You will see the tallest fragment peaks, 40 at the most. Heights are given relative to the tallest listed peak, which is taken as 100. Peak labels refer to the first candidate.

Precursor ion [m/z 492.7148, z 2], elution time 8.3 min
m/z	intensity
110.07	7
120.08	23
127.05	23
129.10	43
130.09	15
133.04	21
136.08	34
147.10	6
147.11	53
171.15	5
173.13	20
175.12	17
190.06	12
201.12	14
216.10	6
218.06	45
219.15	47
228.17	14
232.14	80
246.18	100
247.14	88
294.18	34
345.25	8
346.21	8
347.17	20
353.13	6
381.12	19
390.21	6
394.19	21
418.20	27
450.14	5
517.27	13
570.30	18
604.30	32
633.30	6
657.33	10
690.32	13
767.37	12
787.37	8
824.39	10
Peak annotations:
175.12 y1
232.14 y2
347.17 y3
418.20 y4
517.27 y5
604.30 y6
767.37 y7
824.39 y8
218.06 b2
381.12 b3
450.14 b4-H2O
133.04 a1
190.06 a2
353.13 a3
136.08 imm(Y)
Candidate: C[Carbamidomethyl]GYSVAN[Deamidated]GR (99%)
Formula: C39H61N13O15S
Theoretical neutral mass: 983.4131 Da
Backbone bonds with an ion: 8 of 8

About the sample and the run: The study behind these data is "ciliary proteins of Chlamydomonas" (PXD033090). In terms of species, the sample is from Chlamydomonas reinhardtii. The sample: strain: 21gr (CC-1690, mt+); genotype: wild type; material: cilia. Enzyme: trypsin. The measurements used Q Exactive HF as the mass spectrometer and HCD for fragmentation.